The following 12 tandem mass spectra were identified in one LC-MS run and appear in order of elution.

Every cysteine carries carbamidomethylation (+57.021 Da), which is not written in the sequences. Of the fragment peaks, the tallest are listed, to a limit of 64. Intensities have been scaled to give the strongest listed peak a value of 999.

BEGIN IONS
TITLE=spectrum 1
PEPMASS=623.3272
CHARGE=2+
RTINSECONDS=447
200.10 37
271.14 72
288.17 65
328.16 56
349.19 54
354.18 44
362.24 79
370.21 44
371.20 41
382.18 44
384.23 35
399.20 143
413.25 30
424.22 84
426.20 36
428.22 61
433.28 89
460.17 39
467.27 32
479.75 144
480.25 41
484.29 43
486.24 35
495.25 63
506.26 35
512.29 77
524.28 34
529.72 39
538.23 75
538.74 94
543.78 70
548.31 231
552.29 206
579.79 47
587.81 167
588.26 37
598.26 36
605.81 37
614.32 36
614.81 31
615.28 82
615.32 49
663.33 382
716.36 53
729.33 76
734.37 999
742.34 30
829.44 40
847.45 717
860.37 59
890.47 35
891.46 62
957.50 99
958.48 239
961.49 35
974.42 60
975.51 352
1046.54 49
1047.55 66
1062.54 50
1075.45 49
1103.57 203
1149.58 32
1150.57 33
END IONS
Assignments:
200.10: b3
271.14: b4
362.24: y3
370.21: int GAQL
371.20: a5
382.18: b5-NH3
384.23: int AQLA
399.20: b5
428.22: int QLAD
433.28: y4
479.75: y9-NH3²⁺
484.29: a6
495.25: b6-NH3
512.29: b6
543.78: y11-NH3²⁺
548.31: y5
552.29: y11²⁺
587.81: y12²⁺
614.32: precursor-H2O²⁺
614.81: precursor-NH3²⁺
663.33: y6
716.36: y7-H2O
734.37: y7
829.44: y8-H2O
847.45: y8
957.50: y9-H2O
958.48: y9-NH3
975.51: y9
1046.54: y10
1103.57: y11
Likeliest peptide: AAGAQLADDASKK, probability 99%
Elemental formula: C51H88N16O20
Backbone bonds with an ion: 10 of 12

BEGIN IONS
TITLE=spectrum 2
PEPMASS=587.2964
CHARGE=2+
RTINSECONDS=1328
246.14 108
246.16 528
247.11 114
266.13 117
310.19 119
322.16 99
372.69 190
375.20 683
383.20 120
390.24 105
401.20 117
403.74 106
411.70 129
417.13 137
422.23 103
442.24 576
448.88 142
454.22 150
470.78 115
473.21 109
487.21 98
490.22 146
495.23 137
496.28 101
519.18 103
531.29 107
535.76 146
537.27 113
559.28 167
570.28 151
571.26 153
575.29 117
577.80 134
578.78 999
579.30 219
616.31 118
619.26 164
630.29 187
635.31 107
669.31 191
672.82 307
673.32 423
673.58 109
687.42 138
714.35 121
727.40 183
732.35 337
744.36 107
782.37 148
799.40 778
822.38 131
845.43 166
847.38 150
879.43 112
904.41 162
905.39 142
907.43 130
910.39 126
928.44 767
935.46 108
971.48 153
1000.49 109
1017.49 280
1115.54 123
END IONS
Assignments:
246.16: y2
310.19: b3-NH3
375.20: y3
442.24: b4
487.21: int LEDE
490.22: y4
578.78: precursor-NH3²⁺
619.26: y5
714.35: y6-H2O
732.35: y6
782.37: b7-NH3
799.40: b7
847.38: y7
904.41: y8
928.44: b8
1017.49: y9
Likeliest peptide: RLGDLEDEAR, probability 99%
Elemental formula: C47H80N16O19
Backbone bonds with an ion: 8 of 9
Another precursor seems to contribute: RHQHGQYPPPAPSQHYEYR, 4+, precursor 587.78. Ions: b4 559.28, b5 616.31, y4 630.29, b7 907.43

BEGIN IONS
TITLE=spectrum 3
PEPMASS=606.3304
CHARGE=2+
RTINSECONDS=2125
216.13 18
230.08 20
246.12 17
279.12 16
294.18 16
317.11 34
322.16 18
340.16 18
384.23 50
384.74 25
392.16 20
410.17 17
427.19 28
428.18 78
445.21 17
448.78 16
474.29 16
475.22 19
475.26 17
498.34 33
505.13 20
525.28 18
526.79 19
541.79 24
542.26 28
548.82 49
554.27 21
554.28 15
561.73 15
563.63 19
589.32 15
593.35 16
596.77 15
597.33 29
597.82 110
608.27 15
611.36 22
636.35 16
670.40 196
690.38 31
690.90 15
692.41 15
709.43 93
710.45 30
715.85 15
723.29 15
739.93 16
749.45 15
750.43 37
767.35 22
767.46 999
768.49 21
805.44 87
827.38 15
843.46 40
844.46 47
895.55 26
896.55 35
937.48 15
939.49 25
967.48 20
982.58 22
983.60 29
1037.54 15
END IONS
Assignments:
216.13: int SK
230.08: b2
294.18: int PPV
317.11: b3
384.23: y6²⁺
427.19: b4-H2O
428.18: b4-NH3
474.29: y3
542.26: b5
548.82: y9²⁺
593.35: int PPVLW
597.33: precursor-H2O²⁺
597.82: precursor-NH3²⁺
670.40: y5
750.43: y6-NH3
767.46: y6
895.55: y7
982.58: y8
1037.54: b9
Likeliest peptide: DNSKPPVLWR, probability 99%
Elemental formula: C55H86N16O15
Backbone bonds with an ion: 7 of 9

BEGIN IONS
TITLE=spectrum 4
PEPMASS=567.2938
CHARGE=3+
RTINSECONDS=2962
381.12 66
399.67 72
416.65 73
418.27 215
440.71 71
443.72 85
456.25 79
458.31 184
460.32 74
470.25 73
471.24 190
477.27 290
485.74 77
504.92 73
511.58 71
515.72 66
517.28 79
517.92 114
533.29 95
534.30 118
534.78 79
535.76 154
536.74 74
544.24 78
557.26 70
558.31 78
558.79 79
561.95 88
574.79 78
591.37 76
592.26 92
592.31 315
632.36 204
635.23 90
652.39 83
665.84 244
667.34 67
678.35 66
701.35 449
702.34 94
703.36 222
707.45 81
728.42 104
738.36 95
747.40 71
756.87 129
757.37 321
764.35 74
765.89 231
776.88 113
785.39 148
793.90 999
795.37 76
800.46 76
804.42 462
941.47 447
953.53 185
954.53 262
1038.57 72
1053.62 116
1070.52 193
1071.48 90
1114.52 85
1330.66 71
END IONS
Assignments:
418.27: y4
471.24: y9²⁺
517.28: b5
533.29: y5
535.76: y10²⁺
592.31: y11²⁺
632.36: y6
665.84: y12²⁺
701.35: y13²⁺
747.40: y7
756.87: y14-NH3²⁺
785.39: y15-NH3²⁺
793.90: y15²⁺
804.42: y8
941.47: y9
1070.52: y10
1330.66: y12
Likeliest peptide: LGQAFLEHGDVDSALK, probability 99%
Elemental formula: C75H118N20O25
Backbone bonds with an ion: 11 of 15

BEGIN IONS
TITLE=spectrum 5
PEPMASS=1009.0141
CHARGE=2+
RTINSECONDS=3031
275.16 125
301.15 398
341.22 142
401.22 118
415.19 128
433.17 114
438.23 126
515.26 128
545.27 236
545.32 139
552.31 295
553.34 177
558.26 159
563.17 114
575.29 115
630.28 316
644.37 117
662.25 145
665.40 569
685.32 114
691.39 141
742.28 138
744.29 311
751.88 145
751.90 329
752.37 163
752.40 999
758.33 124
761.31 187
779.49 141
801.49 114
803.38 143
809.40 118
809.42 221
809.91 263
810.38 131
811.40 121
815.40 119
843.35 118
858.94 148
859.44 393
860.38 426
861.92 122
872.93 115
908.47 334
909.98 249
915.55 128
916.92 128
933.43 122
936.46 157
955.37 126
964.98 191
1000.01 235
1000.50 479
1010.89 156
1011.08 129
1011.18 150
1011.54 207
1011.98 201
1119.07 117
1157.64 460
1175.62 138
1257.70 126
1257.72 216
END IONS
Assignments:
301.15: b3
552.31: y4
630.28: b6
665.40: y5
744.29: b7-NH3
751.90: y13²⁺
761.31: b7
809.40: y14²⁺
843.35: b8-NH3
858.94: y15²⁺
860.38: b8
908.47: y16²⁺
915.55: y7
1000.01: precursor-H2O²⁺
1000.50: precursor-NH3²⁺
1157.64: y10
Likeliest peptide: SNVVDDMVGANHLLYNKK, probability 99%
Elemental formula: C87H141N25O28S
Backbone bonds with an ion: 10 of 17

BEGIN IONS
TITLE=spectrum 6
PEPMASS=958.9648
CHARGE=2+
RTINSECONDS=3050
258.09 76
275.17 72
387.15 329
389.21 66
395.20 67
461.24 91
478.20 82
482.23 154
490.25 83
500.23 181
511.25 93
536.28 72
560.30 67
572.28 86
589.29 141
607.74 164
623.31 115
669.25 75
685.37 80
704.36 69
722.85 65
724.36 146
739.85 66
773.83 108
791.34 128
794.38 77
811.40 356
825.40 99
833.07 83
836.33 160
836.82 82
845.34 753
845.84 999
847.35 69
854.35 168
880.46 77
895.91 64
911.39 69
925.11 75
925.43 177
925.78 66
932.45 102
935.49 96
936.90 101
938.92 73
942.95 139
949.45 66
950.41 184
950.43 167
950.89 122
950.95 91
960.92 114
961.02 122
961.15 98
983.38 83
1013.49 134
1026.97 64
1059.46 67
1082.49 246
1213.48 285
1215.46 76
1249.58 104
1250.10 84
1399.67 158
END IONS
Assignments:
275.17: y2
387.15: b4-H2O
389.21: y3
500.23: b5-H2O
536.28: y4
589.29: b6
623.31: y5
724.36: y6
791.34: b8
811.40: y7
1013.49: y9
1399.67: y13
Likeliest peptide: ETSSIASDLTTSTSFNQK, probability 99%
Elemental formula: C79H129N21O34
Backbone bonds with an ion: 10 of 17

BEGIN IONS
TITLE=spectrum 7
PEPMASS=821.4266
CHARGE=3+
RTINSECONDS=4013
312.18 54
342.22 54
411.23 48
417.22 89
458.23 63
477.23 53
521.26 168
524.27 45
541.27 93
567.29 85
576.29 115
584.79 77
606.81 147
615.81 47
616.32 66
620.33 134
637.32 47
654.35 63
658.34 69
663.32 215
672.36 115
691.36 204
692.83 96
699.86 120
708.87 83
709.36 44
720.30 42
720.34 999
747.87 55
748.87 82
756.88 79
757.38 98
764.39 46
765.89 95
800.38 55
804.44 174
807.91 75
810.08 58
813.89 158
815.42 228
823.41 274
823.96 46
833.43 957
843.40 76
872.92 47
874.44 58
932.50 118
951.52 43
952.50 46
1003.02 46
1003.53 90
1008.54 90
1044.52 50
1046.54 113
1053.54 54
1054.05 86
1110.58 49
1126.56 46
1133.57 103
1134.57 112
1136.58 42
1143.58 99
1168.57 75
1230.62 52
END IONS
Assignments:
312.18: y2
417.22: y7²⁺
458.23: b4
541.27: b5-H2O
567.29: y10²⁺
576.29: y4
606.81: b11-H2O²⁺
615.81: b11²⁺
616.32: b11²⁺ iso1
654.35: b6-H2O
658.34: y12-H2O²⁺
663.32: y5
672.36: b6
699.86: b13-H2O²⁺
708.87: b13²⁺
720.34: y6
756.88: b14-H2O²⁺
757.38: b14-H2O²⁺ iso1
765.89: b14²⁺
815.42: b15²⁺
833.43: y7
932.50: y8
952.50: y17²⁺
1003.02: y18²⁺
1003.53: y18²⁺ iso1
1046.54: y9
1133.57: y10
1134.57: y10 iso1
1230.62: b11
Likeliest peptide: QELSTLKDDVTVSNVLGSYTHR, probability 99%
Elemental formula: C105H172N30O38
Backbone bonds with an ion: 12 of 21

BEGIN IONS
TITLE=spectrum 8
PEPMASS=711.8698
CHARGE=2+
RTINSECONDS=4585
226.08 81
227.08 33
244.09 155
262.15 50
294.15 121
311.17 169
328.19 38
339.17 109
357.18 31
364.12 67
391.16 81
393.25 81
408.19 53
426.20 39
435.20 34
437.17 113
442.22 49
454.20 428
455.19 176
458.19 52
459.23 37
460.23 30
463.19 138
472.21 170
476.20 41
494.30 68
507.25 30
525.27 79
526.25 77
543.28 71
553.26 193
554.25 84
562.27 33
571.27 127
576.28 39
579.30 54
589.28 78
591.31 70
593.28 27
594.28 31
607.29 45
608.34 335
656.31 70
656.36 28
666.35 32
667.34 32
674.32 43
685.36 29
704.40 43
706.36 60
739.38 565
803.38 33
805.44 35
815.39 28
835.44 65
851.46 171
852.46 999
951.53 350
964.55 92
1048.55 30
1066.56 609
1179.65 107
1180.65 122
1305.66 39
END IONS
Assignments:
226.08: b2-H2O
244.09: b2
328.19: int IDV
339.17: b3-H2O
357.18: b3
393.25: y3
454.20: b4-H2O
459.23: int DVLM
472.21: b4
494.30: y4
525.27: y9-NH3²⁺
543.28: a5
553.26: b5-H2O
554.25: b5-NH3
571.27: b5
591.31: y5-NH3
608.34: y5
666.35: b6-H2O
667.34: b6-NH3
739.38: y6
815.39: b7
835.44: y7-NH3
852.46: y7
951.53: y8
1048.55: y9-H2O
1066.56: y9
1179.65: y10
1180.65: y10 iso1
Likeliest peptide: ENIDVLMNTFVK, probability 99%
Elemental formula: C63H103N15O20S
Backbone bonds with an ion: 8 of 11

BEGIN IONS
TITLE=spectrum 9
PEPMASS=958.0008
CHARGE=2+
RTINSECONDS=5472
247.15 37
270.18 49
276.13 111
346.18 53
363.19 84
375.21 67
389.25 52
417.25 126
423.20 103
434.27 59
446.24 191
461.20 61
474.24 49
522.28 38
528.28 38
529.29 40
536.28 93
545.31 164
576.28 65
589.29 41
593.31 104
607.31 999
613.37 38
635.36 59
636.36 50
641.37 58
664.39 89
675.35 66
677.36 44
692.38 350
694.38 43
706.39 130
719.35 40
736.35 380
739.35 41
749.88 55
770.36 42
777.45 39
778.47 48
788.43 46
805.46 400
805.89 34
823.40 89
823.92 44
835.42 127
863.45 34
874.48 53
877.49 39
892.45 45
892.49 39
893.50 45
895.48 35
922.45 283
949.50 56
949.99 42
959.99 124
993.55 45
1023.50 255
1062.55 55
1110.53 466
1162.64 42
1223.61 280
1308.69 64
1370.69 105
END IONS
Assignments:
270.18: b3
276.13: int FQ
346.18: int PFT
363.19: y3
389.25: a4
417.25: b4
423.20: int FQF
446.24: int AVFQ
461.20: int PFTD
528.28: b5-NH3
536.28: int FQFL
545.31: b5
589.29: y5-H2O
607.31: y5
664.39: a6
675.35: b6-NH3
692.38: b6
736.35: y6
749.88: y13²⁺
788.43: b7-NH3
805.46: b7
823.40: y14²⁺
835.42: y7
874.48: b8-H2O
892.49: b8
922.45: y8
993.55: b9
1023.50: y9
1062.55: b10-H2O
1110.53: y10
1223.61: y11
1308.69: b12
1370.69: y12
Likeliest peptide: VAVFQFLSTSVEPFTDK, probability 99%
Elemental formula: C90H135N19O27
Backbone bonds with an ion: 11 of 16

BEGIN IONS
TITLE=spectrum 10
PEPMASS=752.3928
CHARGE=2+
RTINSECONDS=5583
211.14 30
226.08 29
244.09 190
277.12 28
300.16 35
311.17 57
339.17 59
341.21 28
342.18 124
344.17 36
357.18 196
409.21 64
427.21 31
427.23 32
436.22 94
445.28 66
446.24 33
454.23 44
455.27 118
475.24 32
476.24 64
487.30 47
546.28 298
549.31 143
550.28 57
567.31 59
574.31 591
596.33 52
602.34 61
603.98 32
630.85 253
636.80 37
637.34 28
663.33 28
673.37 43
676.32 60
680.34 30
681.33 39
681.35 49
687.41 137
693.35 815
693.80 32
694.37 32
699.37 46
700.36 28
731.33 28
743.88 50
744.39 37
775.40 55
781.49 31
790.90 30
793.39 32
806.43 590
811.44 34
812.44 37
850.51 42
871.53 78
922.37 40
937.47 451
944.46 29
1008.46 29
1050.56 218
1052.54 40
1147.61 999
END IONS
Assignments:
226.08: b2-H2O
244.09: b2
339.17: b3-H2O
342.18: int PLM
344.17: y2-NH3
357.18: b3
436.22: b4-H2O
446.24: int IFAN
454.23: b4
455.27: int LPLM
475.24: y3
546.28: y4
549.31: b5-H2O
550.28: b5-NH3
567.31: b5
574.31: y9²⁺
630.85: y10²⁺
676.32: y5-NH3
680.34: b6-H2O
681.33: b6-NH3
693.35: y5
743.88: precursor-NH3²⁺
806.43: y6
811.44: b7
937.47: y7
1050.56: y8
1147.61: y9
Likeliest peptide: ENLPLMIFANWR, probability 99%
Elemental formula: C70H106N18O17S
Backbone bonds with an ion: 8 of 11

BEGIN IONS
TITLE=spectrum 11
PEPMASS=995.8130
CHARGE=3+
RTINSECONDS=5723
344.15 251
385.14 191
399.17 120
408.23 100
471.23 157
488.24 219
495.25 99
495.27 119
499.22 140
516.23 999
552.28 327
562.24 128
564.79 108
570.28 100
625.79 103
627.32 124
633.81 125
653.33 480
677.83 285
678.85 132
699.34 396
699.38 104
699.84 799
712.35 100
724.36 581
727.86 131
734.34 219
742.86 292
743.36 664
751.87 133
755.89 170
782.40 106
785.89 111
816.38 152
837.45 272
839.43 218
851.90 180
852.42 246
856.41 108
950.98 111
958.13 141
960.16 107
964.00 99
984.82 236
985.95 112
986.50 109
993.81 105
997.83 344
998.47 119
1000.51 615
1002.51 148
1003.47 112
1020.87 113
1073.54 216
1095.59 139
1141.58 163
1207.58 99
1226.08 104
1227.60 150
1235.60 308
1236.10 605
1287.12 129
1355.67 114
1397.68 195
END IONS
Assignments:
344.15: b3
408.23: y4
488.24: a5
495.25: y5
516.23: b5
552.28: y6
564.79: y11²⁺
653.33: y7
699.34: y14²⁺
712.35: b7
724.36: y8
734.34: y15-NH3²⁺
742.86: y15²⁺
816.38: y16²⁺
837.45: y9
851.90: y17²⁺
1000.51: y10
1235.60: y24²⁺
1236.10: y24²⁺ iso1
1397.68: y14
Likeliest peptide: DIDATPVNAWSLAFSPDGQYIATGSFGGK, probability 99%
Elemental formula: C135H197N33O44
Backbone bonds with an ion: 15 of 28

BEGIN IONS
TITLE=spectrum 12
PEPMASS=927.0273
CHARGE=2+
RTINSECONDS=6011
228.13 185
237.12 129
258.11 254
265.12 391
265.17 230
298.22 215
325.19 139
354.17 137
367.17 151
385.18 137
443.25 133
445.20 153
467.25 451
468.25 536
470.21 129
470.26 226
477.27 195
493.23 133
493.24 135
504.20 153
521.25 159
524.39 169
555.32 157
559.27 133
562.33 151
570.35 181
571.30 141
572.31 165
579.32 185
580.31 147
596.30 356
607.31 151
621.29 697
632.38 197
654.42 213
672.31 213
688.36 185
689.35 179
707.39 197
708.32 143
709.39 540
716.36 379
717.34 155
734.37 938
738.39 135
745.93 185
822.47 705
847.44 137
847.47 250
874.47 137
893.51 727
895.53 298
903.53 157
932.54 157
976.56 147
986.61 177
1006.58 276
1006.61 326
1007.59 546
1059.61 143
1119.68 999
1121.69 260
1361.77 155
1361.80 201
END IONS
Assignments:
237.12: a2
258.11: int QE
265.12: b2
298.22: int ILA
468.25: y4
470.26: int VQEI
596.30: y5
621.29: b5
709.39: y6
716.36: b6-H2O
717.34: b6-NH3
734.37: b6
822.47: y7
847.44: b7
893.51: y8
1006.58: y9
1119.68: y10
1361.80: y12
Likeliest peptide: TYVQEIILALIQGYTK, probability 99%
Elemental formula: C87H141N19O25
Backbone bonds with an ion: 10 of 15

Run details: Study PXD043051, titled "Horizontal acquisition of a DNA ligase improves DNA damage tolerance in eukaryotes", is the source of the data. The sample is from Adineta vaga. Sample conditions: material: whole animal soluble protein extract. The proteins underwent trypsin digestion. The instrument in this experiment was timsTOF Pro.